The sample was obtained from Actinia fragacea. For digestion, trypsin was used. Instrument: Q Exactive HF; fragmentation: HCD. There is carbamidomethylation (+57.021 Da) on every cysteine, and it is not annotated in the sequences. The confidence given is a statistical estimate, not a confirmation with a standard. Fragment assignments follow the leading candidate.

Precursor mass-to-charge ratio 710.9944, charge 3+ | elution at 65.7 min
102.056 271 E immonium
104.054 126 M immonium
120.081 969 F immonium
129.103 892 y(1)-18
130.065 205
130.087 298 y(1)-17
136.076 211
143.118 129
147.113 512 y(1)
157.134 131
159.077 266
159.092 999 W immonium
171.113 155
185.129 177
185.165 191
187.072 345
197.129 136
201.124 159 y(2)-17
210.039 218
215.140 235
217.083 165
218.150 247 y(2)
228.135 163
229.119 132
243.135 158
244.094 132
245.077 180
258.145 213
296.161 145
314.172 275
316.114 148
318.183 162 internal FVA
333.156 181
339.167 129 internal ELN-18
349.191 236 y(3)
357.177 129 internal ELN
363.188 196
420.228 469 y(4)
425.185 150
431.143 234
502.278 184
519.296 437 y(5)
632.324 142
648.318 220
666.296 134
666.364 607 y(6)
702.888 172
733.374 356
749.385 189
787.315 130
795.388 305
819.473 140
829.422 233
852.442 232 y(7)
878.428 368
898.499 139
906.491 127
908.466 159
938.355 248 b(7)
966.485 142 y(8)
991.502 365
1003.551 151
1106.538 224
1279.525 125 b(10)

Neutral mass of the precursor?
Take the m/z, subtract 1.00728, multiply what remains by 3, and you get 2129.961 Da.

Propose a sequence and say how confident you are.
1) FKECDEELNNWFVAMAK, probability 0.99

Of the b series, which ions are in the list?
b7 and b10.